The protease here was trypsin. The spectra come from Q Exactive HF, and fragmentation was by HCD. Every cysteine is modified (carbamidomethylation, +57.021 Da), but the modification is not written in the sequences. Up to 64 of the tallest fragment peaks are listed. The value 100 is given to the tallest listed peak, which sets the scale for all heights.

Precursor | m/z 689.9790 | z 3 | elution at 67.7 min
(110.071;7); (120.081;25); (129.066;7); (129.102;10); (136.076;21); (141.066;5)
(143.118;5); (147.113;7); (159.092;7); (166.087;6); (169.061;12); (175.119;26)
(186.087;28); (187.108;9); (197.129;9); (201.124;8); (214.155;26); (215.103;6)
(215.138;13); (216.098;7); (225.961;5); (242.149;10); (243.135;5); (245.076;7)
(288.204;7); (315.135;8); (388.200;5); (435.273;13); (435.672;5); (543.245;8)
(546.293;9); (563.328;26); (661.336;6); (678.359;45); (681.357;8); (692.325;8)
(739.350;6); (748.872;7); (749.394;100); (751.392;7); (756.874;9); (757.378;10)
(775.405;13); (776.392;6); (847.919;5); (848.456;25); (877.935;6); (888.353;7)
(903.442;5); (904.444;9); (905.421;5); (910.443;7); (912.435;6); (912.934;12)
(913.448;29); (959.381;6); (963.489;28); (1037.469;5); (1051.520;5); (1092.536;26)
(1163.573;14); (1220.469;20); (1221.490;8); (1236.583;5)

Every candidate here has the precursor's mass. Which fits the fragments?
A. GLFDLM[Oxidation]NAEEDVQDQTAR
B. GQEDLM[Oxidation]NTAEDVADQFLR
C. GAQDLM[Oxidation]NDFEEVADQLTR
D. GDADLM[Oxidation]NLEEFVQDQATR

GQEDLM[Oxidation]NTAEDVADQFLR, choice B.

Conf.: 99%
Ions assigned: y1 = 175.119, y2 = 288.204, y3 = 435.273, y4 = 563.328, y5 = 678.359, y6 = 749.394, y7 = 848.456, y8 = 963.489, y9 = 1092.536, y10 = 1163.573, b2 = 186.087, b3 = 315.135, b5 = 543.245, b11 = 1220.469, y5-NH3 = 661.336, b2-NH3 = 169.061, b8-NH3 = 888.353, b9-NH3 = 959.381, DV-CO internal = 187.108, DV internal = 215.103, NT internal = 216.098, ED internal = 245.076, immonium F = 120.081